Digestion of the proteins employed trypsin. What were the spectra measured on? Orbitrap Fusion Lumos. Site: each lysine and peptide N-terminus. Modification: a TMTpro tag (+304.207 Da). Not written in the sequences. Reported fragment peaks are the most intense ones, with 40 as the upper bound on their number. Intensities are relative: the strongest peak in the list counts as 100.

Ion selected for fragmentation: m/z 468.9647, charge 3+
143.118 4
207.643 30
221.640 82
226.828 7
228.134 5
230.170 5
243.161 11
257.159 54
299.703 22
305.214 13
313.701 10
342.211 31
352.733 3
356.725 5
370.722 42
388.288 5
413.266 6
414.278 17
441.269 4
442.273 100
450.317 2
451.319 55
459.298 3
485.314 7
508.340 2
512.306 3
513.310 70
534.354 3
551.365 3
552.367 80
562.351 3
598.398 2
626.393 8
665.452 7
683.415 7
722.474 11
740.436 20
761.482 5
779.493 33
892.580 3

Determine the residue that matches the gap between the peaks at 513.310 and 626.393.
Gap: 113.083 | Match: leucine or isoleucine (L/I) | Residue mass: 113.084

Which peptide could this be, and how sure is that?
1) HALGGLTK [99%]

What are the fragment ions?
b1++ at 221.640, int LGG at 228.134, b2++ at 257.159, intact tag at 305.214, b3++ at 313.701, b4++ at 342.211, y4-H2O++ at 352.733, b5++ at 370.722, a1+ at 414.278, b1+ at 442.273, y1+ at 451.319, a2+ at 485.314, b2+ at 513.310, y2-H2O+ at 534.354, y2+ at 552.367, a3+ at 598.398, b3+ at 626.393, y3+ at 665.452, b4+ at 683.415, y4+ at 722.474, b5+ at 740.436, y5-H2O+ at 761.482, y5+ at 779.493, y6+ at 892.580

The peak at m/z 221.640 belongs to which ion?
m/z 221.640, ion b1++, the first residue (H), charge 2+.

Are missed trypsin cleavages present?
The peptide contains none.